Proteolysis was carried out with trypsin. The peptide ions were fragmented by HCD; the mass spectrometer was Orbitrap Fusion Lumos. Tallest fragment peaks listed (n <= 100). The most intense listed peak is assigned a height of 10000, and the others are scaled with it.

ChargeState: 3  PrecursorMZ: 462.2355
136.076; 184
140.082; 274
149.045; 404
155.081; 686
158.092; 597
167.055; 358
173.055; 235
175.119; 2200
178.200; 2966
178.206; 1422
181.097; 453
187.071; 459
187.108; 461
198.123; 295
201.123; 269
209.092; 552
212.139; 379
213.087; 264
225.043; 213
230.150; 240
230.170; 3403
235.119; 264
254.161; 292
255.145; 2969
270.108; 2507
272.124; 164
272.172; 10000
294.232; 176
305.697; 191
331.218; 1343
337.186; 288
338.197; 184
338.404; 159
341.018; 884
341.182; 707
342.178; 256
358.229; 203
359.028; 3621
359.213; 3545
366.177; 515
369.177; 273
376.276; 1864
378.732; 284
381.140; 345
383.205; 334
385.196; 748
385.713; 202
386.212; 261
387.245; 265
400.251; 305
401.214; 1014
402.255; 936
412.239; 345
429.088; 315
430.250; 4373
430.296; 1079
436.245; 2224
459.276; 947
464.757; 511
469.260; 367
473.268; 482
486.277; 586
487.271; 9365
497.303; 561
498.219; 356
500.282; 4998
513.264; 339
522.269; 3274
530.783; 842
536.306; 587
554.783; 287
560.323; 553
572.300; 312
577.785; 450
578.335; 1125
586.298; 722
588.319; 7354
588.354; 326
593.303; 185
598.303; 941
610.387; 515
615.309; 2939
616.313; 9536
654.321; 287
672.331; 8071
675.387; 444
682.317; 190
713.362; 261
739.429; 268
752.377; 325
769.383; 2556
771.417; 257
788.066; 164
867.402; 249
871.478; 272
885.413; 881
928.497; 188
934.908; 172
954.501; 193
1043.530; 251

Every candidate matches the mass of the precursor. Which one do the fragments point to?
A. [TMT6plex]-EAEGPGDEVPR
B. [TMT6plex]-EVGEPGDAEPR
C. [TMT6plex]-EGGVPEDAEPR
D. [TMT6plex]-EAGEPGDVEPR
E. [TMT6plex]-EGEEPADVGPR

Final answer: D, [TMT6plex]-EAGEPGDVEPR. b and y ions matched: 12 for A, 4 for B, 4 for C, 14 for D and 3 for E.

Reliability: 99%
Fragment matches:
155.081: internal-PG
158.092: y1-NH3
173.055: internal-GD
175.119: y1
187.071: internal-GE
230.170: tag ion
254.161: y2-H2O
255.145: y2-NH3
270.108: internal-PGD
272.124: internal-GDV
272.172: y2
331.218: a1
359.213: b1
369.177: internal-PGDV
383.205: y3-H2O
385.196: y7(2+)
401.214: y3
402.255: a2
412.239: b2-H2O
430.250: b2
459.276: a3
469.260: b3-H2O
487.271: b3
498.219: internal-PGDVE
500.282: y4
588.319: a4
598.303: b4-H2O
615.309: y5
616.313: b4
654.321: y6-H2O
672.331: y6
713.362: b5
752.377: b6-H2O
769.383: y7
867.402: b7-H2O
885.413: b7